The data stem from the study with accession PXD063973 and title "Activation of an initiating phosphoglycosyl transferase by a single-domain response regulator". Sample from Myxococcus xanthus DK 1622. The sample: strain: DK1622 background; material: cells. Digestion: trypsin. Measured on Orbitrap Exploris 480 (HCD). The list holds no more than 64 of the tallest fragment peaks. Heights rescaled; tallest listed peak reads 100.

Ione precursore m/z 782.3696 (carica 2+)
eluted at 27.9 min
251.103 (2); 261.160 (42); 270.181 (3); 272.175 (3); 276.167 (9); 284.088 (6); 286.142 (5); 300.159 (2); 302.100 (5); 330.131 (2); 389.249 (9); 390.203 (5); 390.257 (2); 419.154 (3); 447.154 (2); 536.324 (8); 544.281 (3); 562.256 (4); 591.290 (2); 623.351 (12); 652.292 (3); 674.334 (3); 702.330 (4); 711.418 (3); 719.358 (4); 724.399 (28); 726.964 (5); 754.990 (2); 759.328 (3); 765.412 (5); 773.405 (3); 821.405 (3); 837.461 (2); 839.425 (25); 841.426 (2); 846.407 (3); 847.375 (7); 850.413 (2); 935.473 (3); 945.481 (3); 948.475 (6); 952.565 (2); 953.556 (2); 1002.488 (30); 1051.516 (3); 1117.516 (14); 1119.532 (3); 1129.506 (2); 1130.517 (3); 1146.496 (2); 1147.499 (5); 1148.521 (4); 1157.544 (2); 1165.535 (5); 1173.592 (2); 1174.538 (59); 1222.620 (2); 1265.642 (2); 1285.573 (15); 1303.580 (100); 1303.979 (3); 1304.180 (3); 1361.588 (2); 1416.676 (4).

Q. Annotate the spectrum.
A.
276.17 → y2 +TR
389.25 → y3 +L
536.32 → y4 +F
623.35 → y5 +S
724.40 → y6 +T
839.43 → y7 +D
1002.49 → y8 +Y
1117.52 → y9 +D
1174.54 → y10 +G
1303.58 → y11 +E
652.29 → y11++
1416.68 → y12 +I
261.16 → b2 +FI
390.20 → b3 +E
562.26 → b5 +GD
1285.57 → y11-H2O
284.09 → int. EGD-H2O
302.10 → int. EGD

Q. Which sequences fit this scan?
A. FIEGDYDTSFLTR
How sure: 0.99

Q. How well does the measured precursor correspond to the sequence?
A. The mass error is -0.4 ppm, as the calculated m/z is 782.3699.